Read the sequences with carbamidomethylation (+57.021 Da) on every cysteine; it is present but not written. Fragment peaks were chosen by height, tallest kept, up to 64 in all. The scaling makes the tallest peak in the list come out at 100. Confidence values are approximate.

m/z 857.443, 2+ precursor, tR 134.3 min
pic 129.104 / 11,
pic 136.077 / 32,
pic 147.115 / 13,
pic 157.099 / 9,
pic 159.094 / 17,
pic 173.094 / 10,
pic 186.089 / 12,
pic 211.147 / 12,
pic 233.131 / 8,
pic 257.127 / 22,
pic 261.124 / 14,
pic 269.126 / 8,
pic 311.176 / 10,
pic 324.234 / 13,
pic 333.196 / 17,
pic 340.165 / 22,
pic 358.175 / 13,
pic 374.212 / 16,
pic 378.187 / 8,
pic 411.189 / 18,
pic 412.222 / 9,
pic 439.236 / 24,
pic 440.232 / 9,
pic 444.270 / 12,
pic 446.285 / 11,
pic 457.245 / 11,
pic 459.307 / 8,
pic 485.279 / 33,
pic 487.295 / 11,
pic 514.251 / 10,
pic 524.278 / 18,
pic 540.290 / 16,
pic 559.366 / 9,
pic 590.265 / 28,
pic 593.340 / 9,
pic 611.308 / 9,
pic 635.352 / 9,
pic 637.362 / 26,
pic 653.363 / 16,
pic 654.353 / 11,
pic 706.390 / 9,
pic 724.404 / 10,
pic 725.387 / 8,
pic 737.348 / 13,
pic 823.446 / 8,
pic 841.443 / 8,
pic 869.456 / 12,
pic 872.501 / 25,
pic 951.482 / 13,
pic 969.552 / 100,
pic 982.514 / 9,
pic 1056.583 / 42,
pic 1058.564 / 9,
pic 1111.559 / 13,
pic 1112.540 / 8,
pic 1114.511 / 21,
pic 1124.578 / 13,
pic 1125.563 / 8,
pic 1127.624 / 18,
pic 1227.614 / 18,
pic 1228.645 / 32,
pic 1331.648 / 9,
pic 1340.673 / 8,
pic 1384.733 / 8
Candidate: YPLIIYDVFPDACK
Match probability: 0.85
Alternative assignments: none found
Modified residues: only the fixed ones
Formula: C82H120N16O22S
Monoisotopic mass: 1712.8484 Da
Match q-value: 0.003
Protein's organism: Homo sapiens
Precursor neutral mass: 1712.871 Da
Cleavage: one end was not made by the enzyme
Matched peaks: {"y(1)-18": 129.10, "imm(Y)": 136.08, "y(1)": 147.12, "a(2)": 233.13, "b(2)": 261.12, "b(3)": 374.21, "y(3)": 378.19, "b(4)": 487.30, "y(5)": 590.27, "y(6)": 737.35, "y(9)": 1114.51, "y(11)": 1340.67}

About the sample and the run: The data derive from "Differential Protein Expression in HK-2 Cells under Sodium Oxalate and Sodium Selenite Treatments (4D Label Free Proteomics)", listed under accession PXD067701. The sample comes from Homo sapiens. The digesting enzyme was trypsin. Spectra were acquired by HCD fragmentation; the instrument was Q Exactive.